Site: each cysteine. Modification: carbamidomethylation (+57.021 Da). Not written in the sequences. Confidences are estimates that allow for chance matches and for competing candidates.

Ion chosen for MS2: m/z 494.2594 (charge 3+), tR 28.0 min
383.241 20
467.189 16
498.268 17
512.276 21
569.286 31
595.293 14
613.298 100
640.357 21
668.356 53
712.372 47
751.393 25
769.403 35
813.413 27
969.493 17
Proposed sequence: GFGHIGVTVDDVHK, confident, 99%
Modified residues: none
Precursor mass error: +6.3 ppm
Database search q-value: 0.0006
Precursor neutral mass: 1479.756 Da
Stretches of unproven order: G1-G6, V12-K14
Peak labels:
  383.241 y(3) +VHK
  498.268 y(4) +D
  613.298 y(5) +D
  712.372 y(6) +V
  813.413 y(7) +T
  569.286 b(6)
  668.356 b(7) +V
  769.403 b(8) +T
  595.293 y(5)-H2O
  751.393 b(8)-H2O
  640.357 a(7)
  467.189 internal-DDVH

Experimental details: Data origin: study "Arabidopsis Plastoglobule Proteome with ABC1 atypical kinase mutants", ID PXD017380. The sample analysed here came from Arabidopsis thaliana. Conditions of this sample: strain: Col-0; time: 2.5 weeks growth; medium: soil, 16 hour photoperiod. Enzymatic digestion was performed using trypsin. Instrument | Q Exactive.